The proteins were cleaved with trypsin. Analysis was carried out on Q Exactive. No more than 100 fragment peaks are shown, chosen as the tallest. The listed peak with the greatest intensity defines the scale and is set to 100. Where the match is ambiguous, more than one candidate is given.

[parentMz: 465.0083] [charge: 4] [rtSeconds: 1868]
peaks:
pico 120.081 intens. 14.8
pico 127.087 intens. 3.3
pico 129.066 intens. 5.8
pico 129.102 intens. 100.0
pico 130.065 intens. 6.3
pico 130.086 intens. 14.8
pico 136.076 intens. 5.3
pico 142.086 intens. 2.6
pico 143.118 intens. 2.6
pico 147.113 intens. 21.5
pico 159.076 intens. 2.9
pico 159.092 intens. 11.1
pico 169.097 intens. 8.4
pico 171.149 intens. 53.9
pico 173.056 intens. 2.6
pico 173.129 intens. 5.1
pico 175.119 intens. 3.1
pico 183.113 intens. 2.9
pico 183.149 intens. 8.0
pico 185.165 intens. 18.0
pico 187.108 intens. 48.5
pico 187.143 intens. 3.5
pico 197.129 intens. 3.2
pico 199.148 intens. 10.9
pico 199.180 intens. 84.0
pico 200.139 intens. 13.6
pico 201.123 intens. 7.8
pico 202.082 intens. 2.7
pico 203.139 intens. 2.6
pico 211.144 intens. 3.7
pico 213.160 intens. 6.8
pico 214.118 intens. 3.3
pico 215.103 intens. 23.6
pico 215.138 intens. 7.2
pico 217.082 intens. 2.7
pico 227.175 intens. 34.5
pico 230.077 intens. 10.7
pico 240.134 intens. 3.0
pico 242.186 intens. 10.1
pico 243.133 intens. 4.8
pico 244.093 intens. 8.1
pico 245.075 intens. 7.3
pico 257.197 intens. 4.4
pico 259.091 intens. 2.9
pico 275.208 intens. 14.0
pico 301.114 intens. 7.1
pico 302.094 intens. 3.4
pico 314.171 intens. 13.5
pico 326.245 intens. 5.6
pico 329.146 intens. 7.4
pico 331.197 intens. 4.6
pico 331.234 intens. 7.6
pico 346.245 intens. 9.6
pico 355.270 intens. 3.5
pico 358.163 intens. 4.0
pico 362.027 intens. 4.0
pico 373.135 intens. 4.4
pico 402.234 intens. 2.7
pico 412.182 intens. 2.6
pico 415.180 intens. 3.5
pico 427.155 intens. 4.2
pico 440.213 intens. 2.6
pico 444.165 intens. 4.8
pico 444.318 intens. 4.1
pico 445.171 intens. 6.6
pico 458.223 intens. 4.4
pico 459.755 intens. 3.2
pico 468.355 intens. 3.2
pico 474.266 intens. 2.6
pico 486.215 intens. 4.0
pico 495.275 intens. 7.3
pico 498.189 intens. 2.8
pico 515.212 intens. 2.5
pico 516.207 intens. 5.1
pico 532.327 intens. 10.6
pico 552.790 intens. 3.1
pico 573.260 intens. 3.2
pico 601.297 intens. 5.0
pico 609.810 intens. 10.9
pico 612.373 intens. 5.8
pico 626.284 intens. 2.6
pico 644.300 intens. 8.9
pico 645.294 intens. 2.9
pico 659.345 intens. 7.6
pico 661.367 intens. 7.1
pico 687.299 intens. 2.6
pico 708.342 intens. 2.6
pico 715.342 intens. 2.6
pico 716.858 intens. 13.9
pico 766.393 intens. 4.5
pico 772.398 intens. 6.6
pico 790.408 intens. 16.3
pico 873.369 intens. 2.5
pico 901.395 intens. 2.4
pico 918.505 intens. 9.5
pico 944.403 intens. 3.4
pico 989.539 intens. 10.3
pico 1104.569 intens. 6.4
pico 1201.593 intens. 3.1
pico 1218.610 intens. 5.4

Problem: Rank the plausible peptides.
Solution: {"IIVVDVNDAKEEWAKK": "99%"}

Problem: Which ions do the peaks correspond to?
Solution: 147.11: y1, 275.21: y2, 346.25: y3, 532.33: y4, 661.37: y5, 790.41: y6, 918.51: y7, 459.76: y7++, 989.54: y8, 495.28: y8++, 1104.57: y9, 552.79: y9++, 1218.61: y10, 609.81: y10++, 659.35: y11++, 716.86: y12++, 766.39: y13++, 227.18: b2, 326.25: b3, 129.10: y1-H2O, 130.09: y1-NH3, 257.20: y2-H2O, 772.40: y6-H2O, 1201.59: y10-NH3, 601.30: y10-NH3++, 708.34: y12-NH3++, 199.18: a2, 301.11: internal NDA, 314.17: internal VVD, 329.15: internal DVN, 445.17: internal EEW, 458.22: internal AKEE, 516.21: internal EEWA, 159.09: immonium W

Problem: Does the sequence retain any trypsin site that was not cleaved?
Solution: 2 (after K10 and K15).

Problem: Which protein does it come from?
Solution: S-(hydroxymethyl)glutathione dehydrogenase (CC77DRAFT_1023456, A0A177DDT2, Alternaria alternata), residues 226 to 241; the same sequence is also encoded elsewhere (other genes: 1).

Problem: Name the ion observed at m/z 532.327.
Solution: m/z: 532.327 | Ion: y4 | Description: the last 4 residues (WAKK), charge 1+

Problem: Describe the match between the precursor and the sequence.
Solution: The calculated value is m/z 465.0084, and the resulting error is -0.1 ppm.